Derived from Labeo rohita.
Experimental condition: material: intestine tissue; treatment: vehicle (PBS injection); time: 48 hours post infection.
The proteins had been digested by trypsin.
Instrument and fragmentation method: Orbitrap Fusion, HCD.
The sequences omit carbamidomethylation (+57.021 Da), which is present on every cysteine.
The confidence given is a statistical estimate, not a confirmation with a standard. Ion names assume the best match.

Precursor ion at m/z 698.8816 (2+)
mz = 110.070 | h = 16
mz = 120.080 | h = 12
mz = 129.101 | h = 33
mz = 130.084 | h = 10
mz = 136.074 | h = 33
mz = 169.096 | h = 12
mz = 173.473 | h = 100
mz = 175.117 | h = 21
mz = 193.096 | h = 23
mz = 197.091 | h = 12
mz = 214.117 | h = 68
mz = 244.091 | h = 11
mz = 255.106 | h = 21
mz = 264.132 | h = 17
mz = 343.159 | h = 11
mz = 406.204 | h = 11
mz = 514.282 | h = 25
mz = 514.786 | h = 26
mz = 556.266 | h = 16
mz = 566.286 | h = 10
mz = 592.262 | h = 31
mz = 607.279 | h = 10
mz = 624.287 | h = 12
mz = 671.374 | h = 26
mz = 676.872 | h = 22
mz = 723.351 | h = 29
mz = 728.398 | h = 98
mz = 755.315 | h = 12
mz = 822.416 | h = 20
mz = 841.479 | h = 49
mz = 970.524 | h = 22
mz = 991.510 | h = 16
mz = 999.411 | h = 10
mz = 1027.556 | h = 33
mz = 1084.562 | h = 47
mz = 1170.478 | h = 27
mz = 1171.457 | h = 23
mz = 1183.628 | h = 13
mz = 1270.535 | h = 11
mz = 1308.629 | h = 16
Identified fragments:
  175.12 y1 +R
  671.37 y6
  728.40 y7 +G
  841.48 y8 +I
  970.52 y9 +E
  1084.56 y10 +N
  1183.63 y11 +V
  214.12 b2 +VN
  556.27 b5 +VNE
  197.09 b2-NH3
  343.16 internal-VNE
Candidates:
* VNVNEIGPQTLGR, 99%
Theoretical neutral mass: 1395.7470 Da
Error: +1.2 ppm
Bond coverage: 7 of 12
Protein: GATOR complex protein NPRL3 (ROHU_017592, A0A498NFT9)
Position in protein: 18-30
Precursor neutral mass: 1395.749 Da
Stretches of unproven order: V1-N2, P8-G12